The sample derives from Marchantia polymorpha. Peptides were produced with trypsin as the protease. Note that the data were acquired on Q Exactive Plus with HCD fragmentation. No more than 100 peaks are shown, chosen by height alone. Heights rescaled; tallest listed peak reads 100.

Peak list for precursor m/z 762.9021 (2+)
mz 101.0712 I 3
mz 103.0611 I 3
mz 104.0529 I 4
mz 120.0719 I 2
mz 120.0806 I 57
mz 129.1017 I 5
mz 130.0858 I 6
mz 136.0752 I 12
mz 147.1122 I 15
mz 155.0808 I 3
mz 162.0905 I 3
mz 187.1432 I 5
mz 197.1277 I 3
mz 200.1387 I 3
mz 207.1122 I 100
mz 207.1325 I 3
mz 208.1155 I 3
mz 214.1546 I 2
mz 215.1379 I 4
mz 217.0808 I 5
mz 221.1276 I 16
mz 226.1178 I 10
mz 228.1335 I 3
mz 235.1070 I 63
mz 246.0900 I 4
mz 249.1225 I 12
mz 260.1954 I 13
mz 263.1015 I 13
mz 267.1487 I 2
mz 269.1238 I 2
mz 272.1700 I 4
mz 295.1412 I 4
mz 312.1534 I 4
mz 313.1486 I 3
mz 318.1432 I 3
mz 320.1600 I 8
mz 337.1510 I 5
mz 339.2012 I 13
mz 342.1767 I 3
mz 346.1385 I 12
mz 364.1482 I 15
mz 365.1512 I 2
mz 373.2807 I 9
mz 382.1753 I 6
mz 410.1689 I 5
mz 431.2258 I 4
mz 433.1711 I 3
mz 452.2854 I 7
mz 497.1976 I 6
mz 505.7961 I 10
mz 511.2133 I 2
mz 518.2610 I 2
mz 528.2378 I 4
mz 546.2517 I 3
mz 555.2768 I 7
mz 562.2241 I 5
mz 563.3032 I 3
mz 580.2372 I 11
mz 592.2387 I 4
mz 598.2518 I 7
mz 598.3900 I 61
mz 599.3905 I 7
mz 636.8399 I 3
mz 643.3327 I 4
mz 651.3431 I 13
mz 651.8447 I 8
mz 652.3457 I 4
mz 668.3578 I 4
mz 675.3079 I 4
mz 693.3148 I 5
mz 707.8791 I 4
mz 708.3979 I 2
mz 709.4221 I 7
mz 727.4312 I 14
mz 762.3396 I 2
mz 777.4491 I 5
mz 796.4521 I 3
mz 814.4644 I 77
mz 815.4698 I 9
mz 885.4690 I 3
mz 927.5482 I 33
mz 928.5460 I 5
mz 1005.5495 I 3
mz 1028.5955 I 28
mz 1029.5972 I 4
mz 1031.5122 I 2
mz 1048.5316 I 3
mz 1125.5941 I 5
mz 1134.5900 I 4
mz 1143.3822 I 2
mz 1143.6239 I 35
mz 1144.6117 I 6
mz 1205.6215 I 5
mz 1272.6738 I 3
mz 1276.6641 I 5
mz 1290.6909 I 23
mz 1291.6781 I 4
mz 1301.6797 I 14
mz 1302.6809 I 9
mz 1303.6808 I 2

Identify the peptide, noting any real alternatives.
SFFDTLSEPQILK
Assignment confidence: very strong, 99%

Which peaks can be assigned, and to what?
101.0712 is Imm-Q; 120.0806 is Imm-F; 129.1017 is y1-H2O; 130.0858 is y1-NH3; 147.1122 is y1; 187.1432 is int(TL-CO); 197.1277 is int(TL-H2O); 207.1122 is a2; 208.1155 is a2 M+1; 215.1379 is int(TL); 217.0808 is int(DT); 226.1178 is int(PQ); 235.1070 is b2; 260.1954 is y2; 263.1015 is int(FD); 267.1487 is int(FF-CO); 295.1412 is int(FF); 339.2012 is int(PQI); 346.1385 is int(FDT-H2O); 364.1482 is int(FDT); 365.1512 is int(FDT) M+1; 373.2807 is y3; 382.1753 is b3; 410.1689 is int(FFD); 452.2854 is int(PQIL); 497.1976 is b4; 505.7961 is y9-H2O(2+); 511.2133 is int(FFDT); 580.2372 is b5-H2O; 598.2518 is b5; 598.3900 is y5; 599.3905 is y5 M+1; 636.8399 is y11-H2O(2+); 709.4221 is y6-H2O; 727.4312 is y6; 796.4521 is y7-H2O; 814.4644 is y7; 815.4698 is y7 M+1; 927.5482 is y8; 928.5460 is y8 M+1; 1028.5955 is y9; 1029.5972 is y9 M+1; 1143.6239 is y10; 1272.6738 is y11-H2O; 1290.6909 is y11

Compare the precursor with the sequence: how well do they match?
Compared with the calculated m/z (762.9009), the error amounts to +1.6 ppm.

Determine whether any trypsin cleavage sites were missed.
None.